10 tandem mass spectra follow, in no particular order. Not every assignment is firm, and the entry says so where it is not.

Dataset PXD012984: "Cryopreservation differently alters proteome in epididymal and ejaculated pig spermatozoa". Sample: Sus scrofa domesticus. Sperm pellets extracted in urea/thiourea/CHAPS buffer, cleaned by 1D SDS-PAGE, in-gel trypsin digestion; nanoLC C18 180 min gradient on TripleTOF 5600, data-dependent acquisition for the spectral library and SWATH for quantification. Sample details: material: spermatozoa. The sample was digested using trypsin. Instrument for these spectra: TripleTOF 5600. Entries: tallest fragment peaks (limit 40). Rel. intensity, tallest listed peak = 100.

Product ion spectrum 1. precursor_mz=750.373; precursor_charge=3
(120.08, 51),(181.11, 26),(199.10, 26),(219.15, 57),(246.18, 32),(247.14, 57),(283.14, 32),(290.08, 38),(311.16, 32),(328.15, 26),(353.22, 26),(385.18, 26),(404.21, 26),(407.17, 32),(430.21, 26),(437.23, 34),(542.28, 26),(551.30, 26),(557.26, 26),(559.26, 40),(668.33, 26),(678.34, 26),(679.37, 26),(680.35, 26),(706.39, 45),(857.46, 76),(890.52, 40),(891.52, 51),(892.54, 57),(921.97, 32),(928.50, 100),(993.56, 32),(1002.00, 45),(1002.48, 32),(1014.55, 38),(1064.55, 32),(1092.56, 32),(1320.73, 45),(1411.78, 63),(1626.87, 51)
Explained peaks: 246.18: y(2) +VK, 1411.78: y(13), 706.39: y(13)^2, 1626.87: y(16) +GAS, 857.46: y(17)^2 +S, 921.97: y(18)^2 +E, 1002.00: y(19)^2 +C(+57.02), 668.33: y(19)^3, 247.14: b(2) +VF, 407.17: b(3) +C(+57.02), 1002.48: b(19)^2, 219.15: a(2), 120.08: immonium F
ID: VFC(+57.02)ESGASPEEVADKVLNAVK
Estimated confidence: strong
Competing matches: none
PTMs: carbamidomethylation on C3 | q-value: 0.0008

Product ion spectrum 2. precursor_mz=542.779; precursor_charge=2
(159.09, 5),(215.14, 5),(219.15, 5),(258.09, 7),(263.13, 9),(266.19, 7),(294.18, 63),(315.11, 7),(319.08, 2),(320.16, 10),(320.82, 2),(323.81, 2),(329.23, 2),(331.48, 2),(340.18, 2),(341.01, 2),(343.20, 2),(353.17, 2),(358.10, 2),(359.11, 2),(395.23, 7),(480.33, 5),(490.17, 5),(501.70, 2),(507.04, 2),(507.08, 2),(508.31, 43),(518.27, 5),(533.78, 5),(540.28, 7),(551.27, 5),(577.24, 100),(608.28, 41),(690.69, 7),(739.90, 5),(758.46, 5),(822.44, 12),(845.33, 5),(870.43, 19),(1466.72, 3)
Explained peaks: 294.18: y(2) +FK, 395.23: y(3) +T, 508.31: y(4) +I, 577.24: b(5), 533.78: prec-H2O^2
ID: EM(+15.99)RGSITFK
Estimated confidence: weak
Competing matches: none

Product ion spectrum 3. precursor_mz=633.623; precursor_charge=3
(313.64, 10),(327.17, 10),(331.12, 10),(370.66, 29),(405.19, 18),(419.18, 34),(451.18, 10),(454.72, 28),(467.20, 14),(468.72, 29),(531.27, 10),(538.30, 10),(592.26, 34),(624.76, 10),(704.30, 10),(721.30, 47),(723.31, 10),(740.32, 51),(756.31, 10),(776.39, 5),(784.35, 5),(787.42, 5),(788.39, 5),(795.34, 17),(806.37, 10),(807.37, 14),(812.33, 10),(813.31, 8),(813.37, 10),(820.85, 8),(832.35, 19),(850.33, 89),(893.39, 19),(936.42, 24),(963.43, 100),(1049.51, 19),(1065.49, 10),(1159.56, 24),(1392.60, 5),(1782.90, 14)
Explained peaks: 592.26: y(5), 721.30: y(6) +E, 850.33: y(7) +E, 963.43: y(8) +I, 1159.56: y(10) +PV, 813.37: y(14)^2, 893.39: y(15)^2 +C(+57.02), 313.64: b(5)^2, 740.32: b(6) +N, 370.66: b(6)^2, 419.18: b(7)^2 +P, 936.42: b(8) +V, 468.72: b(8)^2, 1049.51: b(9) +I, 331.12: internal-ENS
ID: LC(+57.02)NTHNPVIEENSEDK
Estimated confidence: very strong
Competing matches: none
PTMs: carbamidomethylation on C2 | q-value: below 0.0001

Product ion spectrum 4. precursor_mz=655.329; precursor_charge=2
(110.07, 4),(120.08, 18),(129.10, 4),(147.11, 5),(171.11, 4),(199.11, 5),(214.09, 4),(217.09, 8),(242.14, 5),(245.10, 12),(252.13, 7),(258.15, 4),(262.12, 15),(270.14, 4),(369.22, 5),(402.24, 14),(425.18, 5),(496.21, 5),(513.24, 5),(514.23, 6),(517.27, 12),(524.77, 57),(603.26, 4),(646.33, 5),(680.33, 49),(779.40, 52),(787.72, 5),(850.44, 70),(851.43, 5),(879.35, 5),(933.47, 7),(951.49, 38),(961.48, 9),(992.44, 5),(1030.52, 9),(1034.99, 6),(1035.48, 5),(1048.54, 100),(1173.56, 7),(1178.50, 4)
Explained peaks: 402.24: y(3) +NLR, 517.27: y(4) +D, 680.33: y(5) +Y, 779.40: y(6) +V, 850.44: y(7) +A, 951.49: y(8) +T, 1048.54: y(9) +P, 524.77: y(9)^2, 262.12: b(2) +FN, 933.47: y(8)-H2O, 513.24: b(5)-H2O, 514.23: b(5)-NH3, 646.33: prec-H2O^2, 171.11: internal-AV, 199.11: internal-PT, 252.13: internal-PTA-H2O, 270.14: internal-PTA, 120.08: immonium F
ID: FNPTAVYDNLR
Estimated confidence: very strong
Competing matches: none
PTMs: none | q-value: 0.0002

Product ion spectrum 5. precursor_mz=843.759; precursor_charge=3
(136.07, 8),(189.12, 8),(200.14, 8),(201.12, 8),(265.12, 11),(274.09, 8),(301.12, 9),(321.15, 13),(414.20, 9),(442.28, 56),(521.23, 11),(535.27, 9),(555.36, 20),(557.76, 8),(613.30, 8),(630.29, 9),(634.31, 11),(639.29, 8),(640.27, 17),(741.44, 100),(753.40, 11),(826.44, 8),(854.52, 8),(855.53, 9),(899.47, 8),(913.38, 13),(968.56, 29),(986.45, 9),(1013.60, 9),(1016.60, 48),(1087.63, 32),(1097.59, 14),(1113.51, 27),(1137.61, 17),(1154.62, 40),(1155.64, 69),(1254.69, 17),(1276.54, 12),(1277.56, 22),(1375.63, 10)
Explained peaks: 442.28: y(4), 555.36: y(5) +L, 741.44: y(6) +W, 854.52: y(7) +I, 968.56: y(8) +N, 1097.59: y(9) +E, 1154.62: y(10) +G, 201.12: b(2) +SL, 1375.63: b(11), 1137.61: y(10)-NH3, 136.07: immonium Y
ID: SLQC(+57.02)HPTFQYIGENIWLGPLR
Estimated confidence: strong
Competing matches: none
PTMs: carbamidomethylation on C4 | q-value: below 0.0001

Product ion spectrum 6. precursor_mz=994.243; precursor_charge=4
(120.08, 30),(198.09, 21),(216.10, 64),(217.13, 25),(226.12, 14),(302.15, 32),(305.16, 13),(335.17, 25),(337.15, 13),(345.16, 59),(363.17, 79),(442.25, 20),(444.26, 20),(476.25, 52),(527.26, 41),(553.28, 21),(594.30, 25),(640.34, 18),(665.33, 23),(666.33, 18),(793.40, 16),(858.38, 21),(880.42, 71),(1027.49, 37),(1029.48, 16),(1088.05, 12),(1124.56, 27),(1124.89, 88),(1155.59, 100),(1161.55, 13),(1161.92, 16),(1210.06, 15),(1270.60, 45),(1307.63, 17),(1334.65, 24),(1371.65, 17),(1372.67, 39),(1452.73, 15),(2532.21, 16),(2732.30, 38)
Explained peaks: 594.30: y(5), 665.33: y(6) +A, 793.40: y(7) +Q, 880.42: y(8) +S, 1027.49: y(9) +F, 1155.59: y(10) +K, 1270.60: y(11) +D, 1371.65: y(12) +T, 216.10: b(2) +NT, 363.17: b(3) +F, 476.25: b(4) +I, 305.16: y(2)-NH3, 198.09: b(2)-H2O, 345.16: b(3)-H2O, 335.17: a(3), 302.15: internal-GPF, 527.26: internal-PAGPFG, 120.08: immonium F
ID: NTFIQPAGPFGISLNGEGHYIFLETDKFSQAGQSFR
Estimated confidence: strong
Competing matches: none
PTMs: none | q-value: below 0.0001

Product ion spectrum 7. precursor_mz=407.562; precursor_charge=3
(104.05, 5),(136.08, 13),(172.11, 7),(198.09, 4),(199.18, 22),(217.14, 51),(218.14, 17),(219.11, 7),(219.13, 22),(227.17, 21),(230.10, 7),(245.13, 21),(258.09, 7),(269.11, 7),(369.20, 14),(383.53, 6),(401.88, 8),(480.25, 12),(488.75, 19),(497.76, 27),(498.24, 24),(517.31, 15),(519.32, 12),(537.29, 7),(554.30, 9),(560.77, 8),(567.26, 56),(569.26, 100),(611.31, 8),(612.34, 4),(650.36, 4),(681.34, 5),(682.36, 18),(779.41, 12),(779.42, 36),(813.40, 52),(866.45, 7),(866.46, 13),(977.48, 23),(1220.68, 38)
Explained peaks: 369.20: y(3) +HGR, 498.24: y(4) +E, 682.36: y(6) +AI, 779.42: y(7) +P, 866.45: y(8) +S, 497.76: y(9)^2 +Q, 554.30: y(10)^2 +L, 227.17: b(2) +LL, 977.48: y(9)-NH3, 488.75: y(9)-H2O^2, 199.18: a(2), 1220.68: prec
ID: LLQSPAIEHGR
Estimated confidence: very strong
Competing matches: none
PTMs: none | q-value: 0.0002

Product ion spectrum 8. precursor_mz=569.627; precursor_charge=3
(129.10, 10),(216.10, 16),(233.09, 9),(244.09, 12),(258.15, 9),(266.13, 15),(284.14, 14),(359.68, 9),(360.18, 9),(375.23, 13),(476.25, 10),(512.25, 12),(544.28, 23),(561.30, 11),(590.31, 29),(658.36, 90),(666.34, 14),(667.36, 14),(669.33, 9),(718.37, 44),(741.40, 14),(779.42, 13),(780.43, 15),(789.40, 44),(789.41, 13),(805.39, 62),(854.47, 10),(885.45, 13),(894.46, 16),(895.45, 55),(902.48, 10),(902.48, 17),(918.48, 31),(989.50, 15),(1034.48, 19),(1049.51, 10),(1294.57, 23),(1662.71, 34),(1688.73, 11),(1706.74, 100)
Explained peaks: 375.23: y(3) +VEK, 561.30: y(4) +W, 658.36: y(5) +P, 805.39: y(6) +M(+15.99), 918.48: y(7) +L, 989.50: y(8) +A, 266.13: b(3) +AGH, 590.31: b(6) +PLN, 718.37: b(7) +Q, 359.68: b(7)^2, 789.40: b(8) +A, 902.48: b(9) +L, 1049.51: b(10) +M(+15.99), 129.10: y(1)-H2O, 258.15: y(2)-H2O, 544.28: y(4)-NH3, 741.40: y(6)-CH4SO, 854.47: y(7)-CH4SO, 885.45: b(9)-NH3, 284.14: internal-PW, 512.25: internal-PWVE
ID: AGHPLNQALM(+15.99)PWVEK
Estimated confidence: very strong
Competing matches: none
PTMs: oxidation on M10 | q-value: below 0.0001

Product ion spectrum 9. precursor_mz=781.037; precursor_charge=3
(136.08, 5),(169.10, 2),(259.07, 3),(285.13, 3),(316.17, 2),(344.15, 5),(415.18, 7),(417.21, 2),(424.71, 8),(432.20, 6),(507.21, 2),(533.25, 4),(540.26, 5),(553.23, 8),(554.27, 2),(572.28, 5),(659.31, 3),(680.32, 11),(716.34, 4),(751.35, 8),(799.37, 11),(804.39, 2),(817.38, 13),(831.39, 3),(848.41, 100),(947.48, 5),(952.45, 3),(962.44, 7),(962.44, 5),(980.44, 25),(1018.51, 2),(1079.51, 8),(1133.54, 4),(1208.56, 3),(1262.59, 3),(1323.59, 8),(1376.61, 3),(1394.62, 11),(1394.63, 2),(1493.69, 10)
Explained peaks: 432.20: y(3) +PC(+57.02)R, 533.25: y(4) +T, 680.32: y(5) +F, 751.35: y(6) +A, 848.41: y(7) +P, 424.71: y(7)^2, 947.48: y(8) +V, 1018.51: y(9) +A, 1133.54: y(10) +D, 1262.59: y(11) +E, 285.13: b(2) +HF, 572.28: b(5) +SSL, 659.31: b(6) +S, 716.34: b(7) +G, 817.38: b(8) +T, 980.44: b(9) +Y, 1079.51: b(10) +V, 540.26: b(10)^2, 1208.56: b(11) +E, 1323.59: b(12) +D, 1394.62: b(13) +A, 1493.69: b(14) +V, 831.39: b(16)^2 +PA, 415.18: y(3)-NH3, 804.39: y(14)-H2O^2, 554.27: b(5)-H2O, 799.37: b(8)-H2O, 962.44: b(9)-H2O, 1376.61: b(13)-H2O, 169.10: internal-PA, 316.17: internal-PAF, 344.15: internal-VED, 417.21: internal-PAFT, 136.08: immonium Y
ID: HFSSLSGTYVEDAVPAFTPC(+57.02)R
Estimated confidence: very strong
Competing matches: none
PTMs: carbamidomethylation on C20 | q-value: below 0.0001

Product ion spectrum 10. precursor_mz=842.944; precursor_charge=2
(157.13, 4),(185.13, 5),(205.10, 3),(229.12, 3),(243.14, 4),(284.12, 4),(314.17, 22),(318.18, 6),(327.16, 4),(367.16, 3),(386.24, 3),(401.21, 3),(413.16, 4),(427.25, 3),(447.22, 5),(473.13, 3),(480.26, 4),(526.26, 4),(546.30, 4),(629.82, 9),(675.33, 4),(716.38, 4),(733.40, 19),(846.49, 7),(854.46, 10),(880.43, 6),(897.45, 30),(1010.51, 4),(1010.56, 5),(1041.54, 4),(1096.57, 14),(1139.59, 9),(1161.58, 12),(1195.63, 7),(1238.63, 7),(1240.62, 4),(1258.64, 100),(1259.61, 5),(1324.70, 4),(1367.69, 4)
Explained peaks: 480.26: y(4), 733.40: y(7) +PGV, 846.49: y(8) +L, 1161.58: y(11) +GEE, 1258.64: y(12) +P, 629.82: y(12)^2, 185.13: b(2) +AL, 314.17: b(3) +E, 427.25: b(4) +I, 716.38: y(7)-NH3, 1240.62: y(12)-H2O, 157.13: a(2), 243.14: internal-LE
ID: ALEIPGEELPGVFSAR
Estimated confidence: strong
Competing matches: none
PTMs: none | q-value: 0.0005